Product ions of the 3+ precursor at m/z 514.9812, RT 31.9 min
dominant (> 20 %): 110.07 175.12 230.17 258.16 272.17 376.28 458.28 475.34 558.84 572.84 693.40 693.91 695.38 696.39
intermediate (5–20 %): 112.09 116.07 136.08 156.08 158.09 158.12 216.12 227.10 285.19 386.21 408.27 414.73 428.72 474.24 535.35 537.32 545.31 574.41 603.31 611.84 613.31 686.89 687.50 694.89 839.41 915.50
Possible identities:
1. (tmt)-EDRPELVVK(tmt) (confidence 99%)
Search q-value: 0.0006
Source protein: Protein SCAI (Scai, Q8C8N2)
Position in protein: 169-177
Taxon: Mus musculus
Observed mass: 1541.922 Da
Order not shown by the fragments: E1-D2, R3-E5
Peaks accounted for: 112.09 (immonium R-NH3); 230.17 (whole tag); 376.28 (y1); 428.72 (b5²⁺); 474.24 (b2); 475.34 (y2); 535.35 (y7²⁺); 574.41 (y3); 613.31 (b3-NH3); 687.50 (y4); 839.41 (b5-NH3)

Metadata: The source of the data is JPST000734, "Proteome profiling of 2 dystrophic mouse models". The origin of the sample is Mus musculus. Sample conditions: strain: C57BL/6 background; material: tibialis anterior muscle; health: mixed: healthy and Duchenne muscular dystrophy models; time: 16 weeks of age; multiplexed genotypes: wild type, mdx, mdx52 (3 mice each); fraction: IEF fraction 52. Peptides were generated by digestion with trypsin. Tandem mass spectra were obtained on Q Exactive by means of HCD fragmentation.